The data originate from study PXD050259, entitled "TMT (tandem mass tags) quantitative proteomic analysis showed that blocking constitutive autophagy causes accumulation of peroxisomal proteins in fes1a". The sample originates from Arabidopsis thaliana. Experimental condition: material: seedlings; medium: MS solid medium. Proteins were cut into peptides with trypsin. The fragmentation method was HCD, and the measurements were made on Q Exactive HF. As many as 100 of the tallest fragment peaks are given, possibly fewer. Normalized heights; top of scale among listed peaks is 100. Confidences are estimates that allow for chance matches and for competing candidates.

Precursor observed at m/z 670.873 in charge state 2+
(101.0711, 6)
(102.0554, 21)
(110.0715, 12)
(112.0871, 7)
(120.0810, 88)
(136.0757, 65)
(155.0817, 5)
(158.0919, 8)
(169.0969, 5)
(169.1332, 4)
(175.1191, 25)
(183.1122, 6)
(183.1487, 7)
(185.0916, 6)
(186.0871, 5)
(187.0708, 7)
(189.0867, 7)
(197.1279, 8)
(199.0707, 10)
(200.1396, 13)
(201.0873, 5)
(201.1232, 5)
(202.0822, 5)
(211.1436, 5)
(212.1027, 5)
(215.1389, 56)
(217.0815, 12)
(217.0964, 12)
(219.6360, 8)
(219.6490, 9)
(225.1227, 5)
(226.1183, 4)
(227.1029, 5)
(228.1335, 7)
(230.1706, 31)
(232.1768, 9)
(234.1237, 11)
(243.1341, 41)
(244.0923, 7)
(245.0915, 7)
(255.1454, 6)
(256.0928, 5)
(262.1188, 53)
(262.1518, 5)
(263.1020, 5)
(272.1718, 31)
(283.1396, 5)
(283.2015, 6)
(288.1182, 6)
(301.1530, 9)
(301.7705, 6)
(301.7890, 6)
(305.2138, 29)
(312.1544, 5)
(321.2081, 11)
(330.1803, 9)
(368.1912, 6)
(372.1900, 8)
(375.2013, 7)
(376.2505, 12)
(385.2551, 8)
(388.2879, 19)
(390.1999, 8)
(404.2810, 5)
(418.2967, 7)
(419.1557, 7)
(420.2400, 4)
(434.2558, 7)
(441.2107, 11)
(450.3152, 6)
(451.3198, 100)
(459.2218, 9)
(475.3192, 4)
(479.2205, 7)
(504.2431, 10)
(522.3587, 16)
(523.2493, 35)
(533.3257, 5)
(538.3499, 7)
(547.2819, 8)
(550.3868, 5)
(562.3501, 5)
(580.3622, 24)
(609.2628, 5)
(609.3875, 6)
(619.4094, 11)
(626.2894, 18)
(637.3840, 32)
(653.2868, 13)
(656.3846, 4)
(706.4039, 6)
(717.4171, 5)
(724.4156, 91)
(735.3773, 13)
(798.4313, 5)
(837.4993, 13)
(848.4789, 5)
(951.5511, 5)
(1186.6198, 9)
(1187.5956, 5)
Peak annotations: y1 +K[TMTpro] 451.3198 | y2 +E 580.3622 | y3 +G 637.3840 | y4 +S 724.4156 | y5 +I 837.4993 | y6 +N 951.5511 | b2 +EI 243.1341 | b3 +F 390.1999 | b4 +N 504.2431 | y2-H2O 562.3501 | y4-H2O 706.4039 | b2-H2O 225.1227 | b3-H2O 372.1900 | a1 102.0554 | a2 215.1389 | internal IFN 375.2013 | immonium F 120.0810 | cleaved tag 305.2138
Ranking:
- EIFNISGEK[TMTpro]	99%
PTMs: a TMTpro tag on K9 | Explained intensity: 41% | Precursor neutral mass: 1339.731 Da | Order taken from the database: E1-I2